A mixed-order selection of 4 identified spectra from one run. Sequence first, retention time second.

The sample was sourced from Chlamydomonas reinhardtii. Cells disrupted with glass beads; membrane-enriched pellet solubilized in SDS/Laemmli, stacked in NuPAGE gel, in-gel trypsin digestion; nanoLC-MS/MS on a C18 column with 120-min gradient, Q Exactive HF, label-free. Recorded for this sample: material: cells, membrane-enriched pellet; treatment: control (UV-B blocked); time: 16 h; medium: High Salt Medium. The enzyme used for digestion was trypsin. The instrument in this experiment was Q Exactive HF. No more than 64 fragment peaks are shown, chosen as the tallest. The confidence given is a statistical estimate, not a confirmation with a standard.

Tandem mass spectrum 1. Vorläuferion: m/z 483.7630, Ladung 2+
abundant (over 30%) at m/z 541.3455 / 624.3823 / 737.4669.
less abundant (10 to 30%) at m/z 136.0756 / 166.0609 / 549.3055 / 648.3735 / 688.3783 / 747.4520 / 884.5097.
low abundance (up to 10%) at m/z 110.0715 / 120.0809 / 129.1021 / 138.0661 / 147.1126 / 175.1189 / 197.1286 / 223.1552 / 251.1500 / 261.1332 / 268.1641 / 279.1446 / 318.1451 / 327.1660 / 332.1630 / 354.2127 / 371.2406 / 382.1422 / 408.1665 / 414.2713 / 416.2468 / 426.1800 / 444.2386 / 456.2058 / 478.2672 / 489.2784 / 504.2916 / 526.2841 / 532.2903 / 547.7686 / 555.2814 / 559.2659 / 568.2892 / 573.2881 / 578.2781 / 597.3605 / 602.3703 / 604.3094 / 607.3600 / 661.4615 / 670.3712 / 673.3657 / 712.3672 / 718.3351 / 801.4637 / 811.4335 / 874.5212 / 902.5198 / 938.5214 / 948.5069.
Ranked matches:
1. (+27.99)-HIM(+15.99)GLPVR (probable, 90%)
Identified fragments:
mz,ion
110.0715,immonium H
138.0661,a(1)
166.0609,b(1)
175.1189,y(1)
251.1500,a(2)
261.1332,b(2)-H2O
268.1641,internal-GLP
279.1446,b(2)
318.1451,internal-IM(+15.99)G
354.2127,y(3)-NH3
371.2406,y(3)
408.1665,b(3)-H2O
426.1800,b(3)
532.2903,b(5)-CH4SO
541.3455,y(5)
578.2781,b(5)-H2O
624.3823,y(6)-CH4SO
688.3783,y(6)
737.4669,y(7)-CH4SO
801.4637,y(7)
Elution time: 23.1 minutes

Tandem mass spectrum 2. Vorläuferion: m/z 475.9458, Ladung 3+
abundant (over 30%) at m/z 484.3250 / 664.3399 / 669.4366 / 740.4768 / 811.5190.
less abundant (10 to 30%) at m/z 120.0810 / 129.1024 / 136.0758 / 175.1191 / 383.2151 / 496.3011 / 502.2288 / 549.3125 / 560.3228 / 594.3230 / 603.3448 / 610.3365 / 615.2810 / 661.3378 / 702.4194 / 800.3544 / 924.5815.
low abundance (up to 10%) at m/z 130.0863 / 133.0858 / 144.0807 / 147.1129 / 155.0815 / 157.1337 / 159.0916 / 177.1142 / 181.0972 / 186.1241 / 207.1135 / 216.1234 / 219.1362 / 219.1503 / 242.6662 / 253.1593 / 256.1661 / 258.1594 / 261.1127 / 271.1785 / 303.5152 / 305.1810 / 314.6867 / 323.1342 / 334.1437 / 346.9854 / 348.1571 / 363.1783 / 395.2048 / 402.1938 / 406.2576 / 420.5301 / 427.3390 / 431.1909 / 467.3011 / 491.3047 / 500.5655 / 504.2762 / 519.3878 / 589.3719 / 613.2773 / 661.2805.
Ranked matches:
1. PGFEALAAGKPVLR (secure, 99%)
Identified fragments:
mz,ion
120.0810,immonium F
155.0815,b(2)
175.1191,y(1)
186.1241,internal-GK
242.6662,y(4)^2
256.1661,internal-ALA
271.1785,y(2)-NH3
348.1571,internal-FEA
406.2576,y(8)^2
431.1909,b(4)
467.3011,y(4)-NH3
484.3250,y(4)
502.2288,b(5)
669.4366,y(6)
740.4768,y(7)
811.5190,y(8)
924.5815,y(9)
Elution time: 36.1 minutes

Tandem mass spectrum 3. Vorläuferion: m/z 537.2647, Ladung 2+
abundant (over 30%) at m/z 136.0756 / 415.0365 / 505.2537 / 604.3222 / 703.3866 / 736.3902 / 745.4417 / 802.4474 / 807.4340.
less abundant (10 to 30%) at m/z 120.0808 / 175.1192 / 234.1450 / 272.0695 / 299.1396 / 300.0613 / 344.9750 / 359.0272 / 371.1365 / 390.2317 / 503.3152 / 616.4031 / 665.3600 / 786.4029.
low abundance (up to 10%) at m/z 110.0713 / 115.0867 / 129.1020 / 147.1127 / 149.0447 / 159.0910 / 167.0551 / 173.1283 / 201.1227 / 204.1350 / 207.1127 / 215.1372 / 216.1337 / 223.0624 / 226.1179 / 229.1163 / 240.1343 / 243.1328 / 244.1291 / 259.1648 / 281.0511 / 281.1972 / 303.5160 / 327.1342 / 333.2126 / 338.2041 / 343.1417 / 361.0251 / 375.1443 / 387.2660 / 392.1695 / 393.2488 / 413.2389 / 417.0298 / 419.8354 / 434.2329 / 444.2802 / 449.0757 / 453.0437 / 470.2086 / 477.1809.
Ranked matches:
1. C(+57.02)Q(-17.03)VVVIC(+57.02)GR (probable, 90%)
Identified fragments:
mz,ion
175.1192,y(1)
272.0695,b(2)
343.1417,a(3)
371.1365,b(3)
375.1443,y(3)-NH3
392.1695,y(3)
470.2086,b(4)
505.2537,y(4)
604.3222,y(5)
703.3866,y(6)
802.4474,y(7)
Elution time: 35.2 minutes

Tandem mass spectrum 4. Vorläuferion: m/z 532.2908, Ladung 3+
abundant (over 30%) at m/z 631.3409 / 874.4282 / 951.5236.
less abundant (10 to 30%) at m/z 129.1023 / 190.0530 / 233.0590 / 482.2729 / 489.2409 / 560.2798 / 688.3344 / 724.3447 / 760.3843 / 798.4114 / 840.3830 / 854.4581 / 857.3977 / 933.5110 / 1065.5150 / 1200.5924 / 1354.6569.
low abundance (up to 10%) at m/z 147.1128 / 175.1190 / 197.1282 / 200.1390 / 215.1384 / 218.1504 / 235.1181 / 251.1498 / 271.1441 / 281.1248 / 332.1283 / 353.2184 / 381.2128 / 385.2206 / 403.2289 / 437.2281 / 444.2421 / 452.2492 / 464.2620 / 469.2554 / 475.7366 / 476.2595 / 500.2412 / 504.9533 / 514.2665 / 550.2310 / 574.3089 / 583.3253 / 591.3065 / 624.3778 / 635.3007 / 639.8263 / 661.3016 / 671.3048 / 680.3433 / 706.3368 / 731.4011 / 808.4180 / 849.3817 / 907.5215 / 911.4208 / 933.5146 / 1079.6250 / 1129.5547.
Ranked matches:
1. (+27.99)-GM(+15.99)VIAKPGTITPHTK (probable, 85%)
Identified fragments:
mz,ion
129.1023,y(1)-H2O
147.1128,y(1)
233.0590,b(2)
332.1283,b(3)
381.2128,b(4)-CH4SO
385.2206,y(3)
452.2492,b(5)-CH4SO
464.2620,y(4)-H2O
476.2595,y(9)^2
482.2729,y(4)
583.3253,y(5)
798.4114,b(8)
854.4581,y(8)
933.5146,y(9)-H2O
951.5236,y(9)
1079.6250,y(10)
Elution time: 14.0 minutes